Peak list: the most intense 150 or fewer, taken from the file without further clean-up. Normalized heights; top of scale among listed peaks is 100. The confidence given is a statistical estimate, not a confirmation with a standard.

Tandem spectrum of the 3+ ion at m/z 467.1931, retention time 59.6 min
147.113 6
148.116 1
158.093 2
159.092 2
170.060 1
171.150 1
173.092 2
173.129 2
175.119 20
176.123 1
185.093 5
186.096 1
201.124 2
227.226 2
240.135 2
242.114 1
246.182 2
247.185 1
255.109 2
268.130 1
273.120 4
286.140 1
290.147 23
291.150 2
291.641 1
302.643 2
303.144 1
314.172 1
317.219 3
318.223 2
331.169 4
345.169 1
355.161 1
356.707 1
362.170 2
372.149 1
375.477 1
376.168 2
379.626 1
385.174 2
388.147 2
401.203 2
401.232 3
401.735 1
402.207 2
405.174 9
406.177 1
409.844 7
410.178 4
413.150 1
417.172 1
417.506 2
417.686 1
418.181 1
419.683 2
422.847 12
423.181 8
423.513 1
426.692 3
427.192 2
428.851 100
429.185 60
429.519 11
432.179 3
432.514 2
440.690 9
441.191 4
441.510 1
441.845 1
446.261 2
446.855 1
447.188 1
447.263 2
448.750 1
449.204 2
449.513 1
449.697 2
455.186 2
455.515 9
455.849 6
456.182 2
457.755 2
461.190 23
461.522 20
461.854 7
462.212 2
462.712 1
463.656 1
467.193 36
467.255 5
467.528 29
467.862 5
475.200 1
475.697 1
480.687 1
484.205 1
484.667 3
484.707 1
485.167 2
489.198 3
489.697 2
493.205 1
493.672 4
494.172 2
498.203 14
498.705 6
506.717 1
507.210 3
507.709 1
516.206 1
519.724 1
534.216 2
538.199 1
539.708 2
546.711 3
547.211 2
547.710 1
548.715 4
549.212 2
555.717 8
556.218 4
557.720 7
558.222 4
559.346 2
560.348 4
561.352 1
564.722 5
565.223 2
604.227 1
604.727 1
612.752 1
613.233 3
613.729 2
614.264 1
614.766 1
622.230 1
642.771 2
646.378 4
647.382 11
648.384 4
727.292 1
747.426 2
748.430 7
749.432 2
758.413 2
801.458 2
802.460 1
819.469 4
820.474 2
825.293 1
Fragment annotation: 175.119 y1 +R; 290.147 y2 +D; 405.174 y3 +D; 379.626 y5²⁺ +WE[Cation:Ca]; 493.672 y7²⁺ +PM; 557.720 y8²⁺ +K; 372.149 y8³⁺; 614.264 y9²⁺ +I; 409.844 y9³⁺; 642.771 y10²⁺ +G; 428.851 y10³⁺; 286.140 b3 +DGI; 498.203 b8²⁺; 555.717 b9²⁺ +D; 613.233 b10²⁺ +D; 158.093 y1-NH3; 273.120 y2-NH3; 388.147 y3-NH3; 484.667 y7-H2O²⁺; 548.715 y8-H2O²⁺; 268.130 b3-H2O; 489.198 b8-H2O²⁺; 546.711 b9-H2O²⁺; 604.227 b10-H2O²⁺; 461.190 precursor-H2O³⁺; 467.193 precursor³⁺; 159.092 imm. W; 176.123 y1+i; 291.150 y2+i; 406.177 y3+i; 410.178 y9³⁺+i; 429.185 y10³⁺+i; 429.519 y10³⁺+2i; 461.522 precursor-H2O³⁺+i; 461.854 precursor-H2O³⁺+2i; 467.528 precursor³⁺+i; 467.862 precursor³⁺+2i; 485.167 y7-H2O²⁺+i; 489.697 b8-H2O²⁺+i; 494.172 y7²⁺+i; 498.705 b8²⁺+i; 547.211 b9-H2O²⁺+i; 547.710 b9-H2O²⁺+2i; 549.212 y8-H2O²⁺+i; 556.218 b9²⁺+i; 558.222 y8²⁺+i; 604.727 b10-H2O²⁺+i; 613.729 b10²⁺+i; 614.766 y9²⁺+i
Interpretation: DGIKPMWEDDR, carrying a calcium ion in place of two protons (+37.947 Da) at an undetermined site (90%)
Species: Danio rerio | Precursor neutral mass: 1398.557 Da

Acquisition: Organism(s): Danio rerio. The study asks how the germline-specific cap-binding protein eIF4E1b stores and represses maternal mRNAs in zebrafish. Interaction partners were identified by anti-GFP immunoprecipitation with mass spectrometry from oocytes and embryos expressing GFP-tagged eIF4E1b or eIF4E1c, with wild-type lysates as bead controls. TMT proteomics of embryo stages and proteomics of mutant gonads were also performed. Proteins were proteolysed with trypsin. Acquired with HCD fragmentation.